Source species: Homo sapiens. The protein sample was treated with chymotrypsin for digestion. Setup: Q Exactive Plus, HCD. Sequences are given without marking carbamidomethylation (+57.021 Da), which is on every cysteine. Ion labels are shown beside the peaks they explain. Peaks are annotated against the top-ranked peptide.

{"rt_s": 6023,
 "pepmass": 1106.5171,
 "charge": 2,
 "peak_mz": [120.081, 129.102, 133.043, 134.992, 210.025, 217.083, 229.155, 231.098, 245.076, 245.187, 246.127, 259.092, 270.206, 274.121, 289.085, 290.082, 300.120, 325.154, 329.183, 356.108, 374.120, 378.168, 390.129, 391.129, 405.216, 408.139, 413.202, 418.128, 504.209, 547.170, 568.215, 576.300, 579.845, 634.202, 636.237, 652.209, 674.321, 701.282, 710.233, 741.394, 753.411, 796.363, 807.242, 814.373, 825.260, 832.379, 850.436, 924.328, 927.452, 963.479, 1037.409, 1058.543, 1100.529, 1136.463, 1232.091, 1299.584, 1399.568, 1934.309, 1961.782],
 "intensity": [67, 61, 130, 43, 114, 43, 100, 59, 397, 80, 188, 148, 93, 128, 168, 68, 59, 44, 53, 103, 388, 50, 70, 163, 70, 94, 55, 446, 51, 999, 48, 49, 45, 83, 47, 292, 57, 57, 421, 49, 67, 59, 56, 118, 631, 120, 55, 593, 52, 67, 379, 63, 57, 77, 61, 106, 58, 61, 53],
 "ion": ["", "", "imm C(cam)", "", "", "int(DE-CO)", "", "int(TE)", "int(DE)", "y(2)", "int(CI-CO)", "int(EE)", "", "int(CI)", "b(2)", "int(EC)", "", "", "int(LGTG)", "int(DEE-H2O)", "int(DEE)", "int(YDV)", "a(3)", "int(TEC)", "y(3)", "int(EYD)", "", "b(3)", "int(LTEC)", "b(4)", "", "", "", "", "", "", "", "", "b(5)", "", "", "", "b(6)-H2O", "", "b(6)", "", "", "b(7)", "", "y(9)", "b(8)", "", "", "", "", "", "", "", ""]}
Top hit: (+42.01)-MDEEYDVIVLGTGLTECIL
Match probability: 0.90
Modifications: acetylation on the N-terminus
Molecular formula: C96H154N20O35S2
Cleavages seen: 10 of 18
Protein match: Rab GDP dissociation inhibitor alpha (GDI1, P31150)
Residues: 1-19
Neutral mass: 2211.020 Da
Stretches of unproven order: M1-D2, V9-L10, G11-E16